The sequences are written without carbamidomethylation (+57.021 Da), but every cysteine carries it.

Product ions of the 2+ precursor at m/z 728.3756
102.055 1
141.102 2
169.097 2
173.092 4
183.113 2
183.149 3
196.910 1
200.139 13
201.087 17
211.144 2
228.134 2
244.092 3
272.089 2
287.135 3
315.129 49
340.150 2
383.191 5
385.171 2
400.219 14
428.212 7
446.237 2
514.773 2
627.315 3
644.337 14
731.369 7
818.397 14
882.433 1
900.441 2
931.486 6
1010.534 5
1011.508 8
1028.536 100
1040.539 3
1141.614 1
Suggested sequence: AENIPLSSPTNGQK
Probability correct: 99%
Chemical formula: C61H102N18O23; Theoretical neutral mass: 1454.7365 Da; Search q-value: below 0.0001; Source protein: SEC7 domain-containing protein (SMACR_03809, A0A8S9A345); Residues: 1148-1161; Species: Sordaria macrospora; Residues the ladder does not order: A1-E2, P9-T10, N11-K14
Peak annotations: 102.055 [imm. E]; 173.092 [a2]; 183.149 [internal IP-CO]; 200.139 [internal NI-CO]; 201.087 [b2]; 211.144 [internal IP]; 228.134 [internal NI]; 244.092 [internal EN]; 287.135 [a3]; 315.129 [b3]; 400.219 [a4]; 428.212 [b4]; 446.237 [y4]; 514.773 [y10++]; 627.315 [y6-NH3]; 644.337 [y6]; 731.369 [y7]; 818.397 [y8]; 931.486 [y9]; 1011.508 [y10-NH3]; 1028.536 [y10]; 1141.614 [y11]

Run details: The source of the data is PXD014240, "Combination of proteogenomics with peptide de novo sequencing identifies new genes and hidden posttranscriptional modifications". The origin of the sample is Sordaria macrospora. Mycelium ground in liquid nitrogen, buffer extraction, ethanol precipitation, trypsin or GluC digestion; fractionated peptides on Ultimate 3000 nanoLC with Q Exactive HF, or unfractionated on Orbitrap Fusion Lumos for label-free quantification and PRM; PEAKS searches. Peptides were generated by digestion with trypsin.